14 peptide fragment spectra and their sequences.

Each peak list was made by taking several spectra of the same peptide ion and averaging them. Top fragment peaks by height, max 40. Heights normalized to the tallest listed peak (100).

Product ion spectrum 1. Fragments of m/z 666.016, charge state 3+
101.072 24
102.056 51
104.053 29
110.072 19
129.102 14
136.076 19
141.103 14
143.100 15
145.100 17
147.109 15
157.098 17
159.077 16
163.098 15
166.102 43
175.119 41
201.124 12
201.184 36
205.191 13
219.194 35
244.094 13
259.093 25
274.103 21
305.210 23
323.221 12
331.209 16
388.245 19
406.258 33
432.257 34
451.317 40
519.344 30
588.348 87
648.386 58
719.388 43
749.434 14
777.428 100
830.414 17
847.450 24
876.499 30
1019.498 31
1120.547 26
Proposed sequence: (+304.21)-TLEEVTGDQMGVTGVR
Confidence: very strong, 99%
Fragment annotation: b4 777.43 | y6 588.35 | b3 648.39 | imm. E 102.06 | y7 719.39 | y1 175.12 | y4 432.26 | b1 406.26 | y10 1019.50 | b5 876.50 | b2 519.34 | imm. M 104.05 | y11 1120.55 | internal EE 259.09 | imm. Q 101.07 | y8 847.45 | whole tag 305.21 | internal TGD 274.10 | internal GV 157.10 | y8-NH3 830.41 | internal TG 159.08 | y3 331.21 | a4 749.43 | internal GV-CO 129.10 | internal DQ 244.09 | internal VT 201.12

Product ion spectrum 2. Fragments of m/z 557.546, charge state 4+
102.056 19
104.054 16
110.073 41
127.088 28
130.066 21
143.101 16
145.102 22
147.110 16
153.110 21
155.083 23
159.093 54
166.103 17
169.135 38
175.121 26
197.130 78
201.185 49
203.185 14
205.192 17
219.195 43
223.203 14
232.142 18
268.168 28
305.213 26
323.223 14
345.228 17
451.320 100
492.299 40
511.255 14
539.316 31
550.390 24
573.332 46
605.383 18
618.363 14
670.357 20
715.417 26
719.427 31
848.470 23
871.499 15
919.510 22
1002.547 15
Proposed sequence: (+304.21)-PGNINAWDNEDFVK(+304.21)
Confidence: strong, 90%
Fragment annotation: y1 451.32 | imm. W 159.09 | b3 573.33 | whole tag 305.21 | y2 550.39 | imm. E 102.06 | b6 871.50

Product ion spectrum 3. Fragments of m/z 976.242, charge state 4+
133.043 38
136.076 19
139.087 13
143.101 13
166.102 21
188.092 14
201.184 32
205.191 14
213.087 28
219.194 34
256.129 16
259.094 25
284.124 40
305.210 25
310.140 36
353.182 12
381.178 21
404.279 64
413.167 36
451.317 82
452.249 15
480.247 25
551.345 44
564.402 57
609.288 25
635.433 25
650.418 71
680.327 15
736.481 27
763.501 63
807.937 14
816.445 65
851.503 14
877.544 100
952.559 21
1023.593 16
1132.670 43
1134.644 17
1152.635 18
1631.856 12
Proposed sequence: (+304.21)-VFVINPGTPN(+0.98)AEC(+57.02)GVSYC(+57.02)PPDAVEATDTALK(+304.21)
Confidence: very strong, 99%
Fragment annotation: b5 877.54 | y1 451.32 | b3 650.42 | y13^2 816.45 | b1 404.28 | b4 763.50 | y2 564.40 | b2 551.35 | b8 1132.67 | internal PN(+0.98)A 284.12 | imm. C(cam) 133.04 | internal PN(+0.98)AE 413.17 | internal PPD 310.14 | internal PN(+0.98) 213.09 | y4 736.48 | internal PPDAV 480.25 | whole tag 305.21 | internal PPDAVE 609.29 | y3 635.43 | y6 952.56 | internal PPDA 381.18 | imm. Y 136.08 | y8 1152.64 | y8-H2O 1134.64 | internal PGT 256.13 | y7 1023.59 | y13-NH3^2 807.94 | y5 851.50 | internal PGTP 353.18 | y13 1631.86

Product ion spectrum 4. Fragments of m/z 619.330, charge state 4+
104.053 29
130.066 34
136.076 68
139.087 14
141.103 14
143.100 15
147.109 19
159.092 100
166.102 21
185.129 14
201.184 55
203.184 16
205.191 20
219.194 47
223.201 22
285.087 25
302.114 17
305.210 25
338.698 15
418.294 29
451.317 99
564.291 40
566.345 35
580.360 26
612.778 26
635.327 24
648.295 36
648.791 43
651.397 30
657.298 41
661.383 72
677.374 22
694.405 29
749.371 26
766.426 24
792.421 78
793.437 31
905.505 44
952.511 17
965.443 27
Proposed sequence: (+304.21)-SGDANTDYNAAIALVQDK(+304.21)
Confidence: strong, 90%
Fragment annotation: y1 451.32 | imm. Y 136.08 | b3 564.29 | y2 566.35 | y3 694.41 | b7 965.44 | b5 749.37 | whole tag 305.21 | b4 635.33 | y3-NH3 677.37 | y3-H2O^2 338.70

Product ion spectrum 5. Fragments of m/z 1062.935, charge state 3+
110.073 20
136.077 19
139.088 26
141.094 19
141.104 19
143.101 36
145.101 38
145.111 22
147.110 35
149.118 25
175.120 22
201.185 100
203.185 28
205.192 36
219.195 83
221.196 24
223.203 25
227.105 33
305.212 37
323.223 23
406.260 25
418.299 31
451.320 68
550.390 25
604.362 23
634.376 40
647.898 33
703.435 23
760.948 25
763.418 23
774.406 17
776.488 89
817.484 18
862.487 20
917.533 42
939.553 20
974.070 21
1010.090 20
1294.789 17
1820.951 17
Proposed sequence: (+304.21)-TLDEVK(+304.21)PEIAELAETYPEVK(+304.21)
Confidence: very strong, 99%
Fragment annotation: y4 776.49 | y1 451.32 | b11^2 917.53 | b3 634.38 | whole tag 305.21 | b6^2 647.90 | b8^2 760.95 | b1 406.26 | y2 550.39 | b4 763.42 | b12^2 974.07 | y5 939.55 | b5 862.49 | imm. Y 136.08 | b9^2 817.48 | b6 1294.79

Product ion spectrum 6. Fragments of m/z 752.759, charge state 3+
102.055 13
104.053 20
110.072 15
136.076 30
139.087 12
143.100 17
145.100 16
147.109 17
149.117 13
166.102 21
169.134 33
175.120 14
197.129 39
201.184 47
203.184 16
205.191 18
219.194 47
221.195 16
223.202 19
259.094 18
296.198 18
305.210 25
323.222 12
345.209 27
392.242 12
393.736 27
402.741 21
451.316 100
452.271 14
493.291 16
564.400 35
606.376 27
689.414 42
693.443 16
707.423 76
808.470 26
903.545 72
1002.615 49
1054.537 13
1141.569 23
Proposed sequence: (+304.21)-STLTPVVISN(+0.98)MDEIK(+304.21)
Confidence: very strong, 99%
Fragment annotation: y1 451.32 | b4 707.42 | b6 903.55 | b7 1002.62 | b4-H2O 689.41 | internal PV 197.13 | y2 564.40 | internal PV-CO 169.13 | b3 606.38 | y4 808.47 | whole tag 305.21 | y7 1141.57 | imm. M 104.05 | internal PVV 296.20 | y3 693.44 | b2 493.29 | imm. E 102.06 | y6 1054.54 | b1 392.24

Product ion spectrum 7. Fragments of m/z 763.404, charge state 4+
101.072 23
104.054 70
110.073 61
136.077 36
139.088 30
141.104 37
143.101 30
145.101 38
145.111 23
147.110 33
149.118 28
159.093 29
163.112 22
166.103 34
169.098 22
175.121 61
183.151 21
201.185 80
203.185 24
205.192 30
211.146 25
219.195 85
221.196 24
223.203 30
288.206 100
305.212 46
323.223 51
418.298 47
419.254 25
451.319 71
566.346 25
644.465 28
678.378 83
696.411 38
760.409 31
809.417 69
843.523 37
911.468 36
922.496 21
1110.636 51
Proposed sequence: (+304.21)-NSTAMLTTFNEVNMK(+304.21)PIM(+15.99)DLR
Confidence: strong, 85%
Fragment annotation: y2 288.21 | b4 678.38 | imm. M 104.05 | b5 809.42 | y1 175.12 | whole tag 305.21 | y6-CH4SO 696.41 | y6 760.41 | b1 419.25 | b6 922.50

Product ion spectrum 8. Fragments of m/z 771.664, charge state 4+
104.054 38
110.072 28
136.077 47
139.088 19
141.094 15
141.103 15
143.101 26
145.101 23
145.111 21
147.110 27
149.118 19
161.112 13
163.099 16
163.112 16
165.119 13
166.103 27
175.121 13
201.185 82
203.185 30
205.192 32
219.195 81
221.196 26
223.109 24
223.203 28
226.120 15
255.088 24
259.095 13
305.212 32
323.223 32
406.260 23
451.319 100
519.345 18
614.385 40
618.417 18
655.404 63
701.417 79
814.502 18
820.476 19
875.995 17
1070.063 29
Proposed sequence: (+304.21)-TIVSDGK(+304.21)PQTDN(+0.98)DTGMISYK(+304.21)
Confidence: very strong, 99%
Fragment annotation: y1 451.32 | y3 701.42 | b7^2 655.40 | imm. Y 136.08 | y2 614.39 | imm. M 104.05 | whole tag 305.21 | b15^2 1070.06 | b1 406.26 | b5 820.48 | y4 814.50 | b3 618.42 | b2 519.35 | b11^2 876.00 | internal PQ 226.12

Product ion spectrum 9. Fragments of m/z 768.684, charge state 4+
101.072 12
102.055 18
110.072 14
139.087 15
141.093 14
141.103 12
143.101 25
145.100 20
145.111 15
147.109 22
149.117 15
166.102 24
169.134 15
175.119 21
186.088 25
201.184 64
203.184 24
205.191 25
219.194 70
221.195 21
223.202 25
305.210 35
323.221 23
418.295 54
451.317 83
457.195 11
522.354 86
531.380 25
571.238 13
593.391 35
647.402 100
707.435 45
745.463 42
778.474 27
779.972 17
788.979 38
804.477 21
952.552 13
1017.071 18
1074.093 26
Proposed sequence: (+304.21)-LISADGK(+304.21)PVSPTEENFANAAK(+304.21)
Confidence: very strong, 99%
Fragment annotation: b7^2 647.40 | y2 522.35 | y1 451.32 | b1 418.30 | y4 707.44 | b9^2 745.46 | b10^2 788.98 | whole tag 305.21 | y3 593.39 | y5 778.47 | b15^2 1074.09 | b2 531.38 | internal AN 186.09 | b5 804.48 | imm. E 102.06 | b14^2 1017.07 | b10-H2O^2 779.97 | b13^2 952.55 | internal PTEEN 571.24 | internal PTEE 457.20

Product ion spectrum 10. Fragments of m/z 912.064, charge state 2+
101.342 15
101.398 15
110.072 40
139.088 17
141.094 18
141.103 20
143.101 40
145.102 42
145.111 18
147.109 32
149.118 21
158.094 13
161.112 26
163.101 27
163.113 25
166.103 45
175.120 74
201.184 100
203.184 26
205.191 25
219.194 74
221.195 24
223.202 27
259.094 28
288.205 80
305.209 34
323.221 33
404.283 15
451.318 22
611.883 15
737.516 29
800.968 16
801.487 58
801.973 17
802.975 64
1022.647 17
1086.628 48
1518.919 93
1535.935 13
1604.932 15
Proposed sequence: (+304.21)-K(+304.21)GIDTVLAELR
Confidence: very strong, 99%
Fragment annotation: b9-NH3 1518.92 | y2 288.21 | y1 175.12 | y7 801.49 | y10 1086.63 | whole tag 305.21 | b1 737.52 | b4 1022.65 | b6^2 611.88 | b9 1535.94 | y1-NH3 158.09

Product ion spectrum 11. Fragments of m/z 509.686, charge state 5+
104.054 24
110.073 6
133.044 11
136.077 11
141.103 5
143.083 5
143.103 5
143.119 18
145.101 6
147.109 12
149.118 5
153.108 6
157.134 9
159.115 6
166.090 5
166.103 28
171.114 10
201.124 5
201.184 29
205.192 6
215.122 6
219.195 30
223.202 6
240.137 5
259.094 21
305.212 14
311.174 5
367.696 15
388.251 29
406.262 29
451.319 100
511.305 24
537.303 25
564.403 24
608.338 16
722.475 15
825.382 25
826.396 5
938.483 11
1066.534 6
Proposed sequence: (+304.21)-TMAC(+57.02)GIAGLSVAADSLSAIK(+304.21)
Confidence: strong, 90%
Fragment annotation: y1 451.32 | b1 406.26 | b5 825.38 | b2 537.30 | y2 564.40 | imm. M 104.05 | internal GI-CO 143.12 | b3 608.34 | y4 722.48 | whole tag 305.21 | b6 938.48 | imm. C(cam) 133.04 | internal GI 171.11 | b8 1066.53 | internal AA 143.08 | b5 13C 826.40 | internal LS 201.12

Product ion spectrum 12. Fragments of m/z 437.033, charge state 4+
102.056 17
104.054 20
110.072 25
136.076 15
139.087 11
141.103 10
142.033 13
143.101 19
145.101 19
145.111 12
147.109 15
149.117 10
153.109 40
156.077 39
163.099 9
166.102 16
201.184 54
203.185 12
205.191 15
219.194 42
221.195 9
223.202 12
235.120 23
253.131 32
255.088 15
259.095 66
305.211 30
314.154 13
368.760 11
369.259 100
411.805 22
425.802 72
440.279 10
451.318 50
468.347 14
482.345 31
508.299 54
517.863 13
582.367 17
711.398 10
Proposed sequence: (+304.21)-K(+304.21)LLAEMK(+304.21)
Confidence: very strong, 99%
Fragment annotation: b1^2 369.26 | b2^2 425.80 | y1 451.32 | b3^2 482.35 | whole tag 305.21 | imm. M 104.05 | imm. E 102.06 | precursor^3 582.37 | b4^2 517.86 | y3 711.40

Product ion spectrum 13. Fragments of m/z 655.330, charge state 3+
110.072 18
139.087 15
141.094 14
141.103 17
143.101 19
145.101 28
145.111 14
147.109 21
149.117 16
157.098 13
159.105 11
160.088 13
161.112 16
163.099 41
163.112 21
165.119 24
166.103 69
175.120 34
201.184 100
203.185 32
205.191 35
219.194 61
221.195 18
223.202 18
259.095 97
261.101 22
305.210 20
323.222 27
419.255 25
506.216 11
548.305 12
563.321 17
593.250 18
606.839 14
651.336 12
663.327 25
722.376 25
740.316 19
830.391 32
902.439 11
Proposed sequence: (+304.21)-NEDK(+304.21)EFSGC(+57.02)NR
Confidence: strong, 90%
Fragment annotation: y1 175.12 | b3 663.33 | b1 419.26 | whole tag 305.21 | y6 740.32 | y5 593.25 | b2 548.31 | y8^2 651.34 | y4 506.22

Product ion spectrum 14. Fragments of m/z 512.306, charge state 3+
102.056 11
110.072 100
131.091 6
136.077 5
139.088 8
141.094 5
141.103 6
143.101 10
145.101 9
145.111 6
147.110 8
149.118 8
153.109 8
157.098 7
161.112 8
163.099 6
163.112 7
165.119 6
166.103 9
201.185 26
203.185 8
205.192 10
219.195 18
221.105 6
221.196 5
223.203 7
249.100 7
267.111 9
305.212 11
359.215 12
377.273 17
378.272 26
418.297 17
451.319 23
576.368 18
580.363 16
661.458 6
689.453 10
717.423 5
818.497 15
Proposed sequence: (+304.21)-LTGLEHEK(+304.21)
Confidence: very strong, 99%
Fragment annotation: imm. H 110.07 | y1 451.32 | b3 576.37 | b1 418.30 | y2 580.36 | b5 818.50 | y3^2 359.22 | whole tag 305.21 | imm. E 102.06 | b4 689.45 | internal EH 267.11 | internal EH-H2O 249.10 | a4 661.46 | y3 717.42

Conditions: The material is from Escherichia coli. The peptide ions were fragmented by HCD.